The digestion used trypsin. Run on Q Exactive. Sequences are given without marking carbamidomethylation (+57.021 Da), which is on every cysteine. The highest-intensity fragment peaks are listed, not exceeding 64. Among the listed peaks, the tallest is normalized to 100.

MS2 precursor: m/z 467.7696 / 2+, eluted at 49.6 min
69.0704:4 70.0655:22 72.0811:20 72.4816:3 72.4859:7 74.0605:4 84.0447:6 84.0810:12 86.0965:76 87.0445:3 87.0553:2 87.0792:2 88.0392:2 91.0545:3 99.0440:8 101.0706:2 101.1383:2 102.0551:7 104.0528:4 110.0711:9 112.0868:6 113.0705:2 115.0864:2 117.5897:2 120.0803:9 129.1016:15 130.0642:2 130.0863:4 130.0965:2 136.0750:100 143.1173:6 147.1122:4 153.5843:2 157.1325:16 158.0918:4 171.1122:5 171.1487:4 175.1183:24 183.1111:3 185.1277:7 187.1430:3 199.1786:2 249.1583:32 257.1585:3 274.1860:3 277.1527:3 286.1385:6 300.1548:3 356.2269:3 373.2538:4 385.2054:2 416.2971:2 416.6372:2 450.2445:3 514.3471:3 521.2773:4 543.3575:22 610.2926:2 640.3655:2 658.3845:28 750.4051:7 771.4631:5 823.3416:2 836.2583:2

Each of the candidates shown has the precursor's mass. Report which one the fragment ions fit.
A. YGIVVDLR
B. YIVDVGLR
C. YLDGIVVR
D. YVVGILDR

Result: C, YLDGIVVR. Series b and y, matched ions: 2 for A, 4 for B, 7 for C and 2 for D.

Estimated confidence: 99%
Fragment ions: {"72.0811": "V immonium", "86.0965": "L/I immonium", "88.0392": "D immonium", "112.0868": "R-NH3 immonium", "136.0750": "Y immonium", "143.1173": "internal-GI-CO", "158.0918": "y1-NH3", "171.1122": "internal-GI", "175.1183": "y1", "249.1583": "a2", "257.1585": "y2-NH3", "274.1860": "y2", "277.1527": "b2", "286.1385": "internal-LDG", "356.2269": "y3-NH3", "373.2538": "y3", "385.2054": "internal-DGIV", "543.3575": "y5", "658.3845": "y6", "771.4631": "y7"}